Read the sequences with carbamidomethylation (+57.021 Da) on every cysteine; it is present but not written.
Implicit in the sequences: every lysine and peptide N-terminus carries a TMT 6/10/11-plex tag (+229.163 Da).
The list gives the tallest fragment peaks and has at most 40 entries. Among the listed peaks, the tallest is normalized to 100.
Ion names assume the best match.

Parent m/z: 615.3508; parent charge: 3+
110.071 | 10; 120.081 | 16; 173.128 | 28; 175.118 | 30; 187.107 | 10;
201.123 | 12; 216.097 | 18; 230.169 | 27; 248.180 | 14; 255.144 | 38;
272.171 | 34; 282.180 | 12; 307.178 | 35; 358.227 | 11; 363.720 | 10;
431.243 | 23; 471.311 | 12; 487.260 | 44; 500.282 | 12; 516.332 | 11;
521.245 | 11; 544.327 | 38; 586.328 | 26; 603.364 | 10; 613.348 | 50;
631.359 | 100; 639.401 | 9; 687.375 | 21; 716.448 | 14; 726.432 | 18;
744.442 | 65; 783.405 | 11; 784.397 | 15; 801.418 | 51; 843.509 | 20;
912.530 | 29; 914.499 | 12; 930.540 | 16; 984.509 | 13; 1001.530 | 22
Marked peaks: y1 +R (175.118), y2 +P (272.171), y4 +SQ (487.260), y5 +V (586.328), y6 +T (687.375), y7 +N (801.418), y8 +I (914.499), y9 +S (1001.530), b2 +SN (431.243), b3 +L (544.327), b4 +S (631.359), b5 +I (744.442), b6 +V (843.509), b7 +S (930.540), y2-NH3 (255.144), y7-H2O (783.405), y7-NH3 (784.397), y9-NH3 (984.509), b4-H2O (613.348), b5-H2O (726.432), b7-H2O (912.530), a3 (516.332), a4 (603.364), a5 (716.448), int LS-CO (173.128), int VS (187.107), int LS (201.123), int NT (216.097), cleaved tag (230.169)
Matches:
1. SNLSIVSINTVSQPR - very high, 99%
PTMs: only the fixed ones; Chemical formula: C76[13C]4H139N22[15N]O26; Calculated mass: 1843.0366 Da; Precursor mass error: -3.3 ppm; Intensity explained: 84%; Bonds covered: 12 of 14; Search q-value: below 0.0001; Organism: Mus musculus; Observed mass: 1843.031 Da; Order taken from the database: S1-N2, S12-Q13

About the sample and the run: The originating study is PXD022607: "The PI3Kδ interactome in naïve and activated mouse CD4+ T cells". The origin of the sample is Mus musculus. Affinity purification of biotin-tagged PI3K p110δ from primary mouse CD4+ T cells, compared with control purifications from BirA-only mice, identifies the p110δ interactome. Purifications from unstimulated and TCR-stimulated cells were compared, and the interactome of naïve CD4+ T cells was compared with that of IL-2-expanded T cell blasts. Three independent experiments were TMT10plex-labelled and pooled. Sample conditions: material: CD4+ T cell blasts; extract: streptavidin affinity purification; mixed: p110δ-AviTag vs control pull-down, unstimulated vs TCR-stimulated. Digestion: trypsin. The fragmentation method was HCD, and the measurements were made on Q Exactive Plus.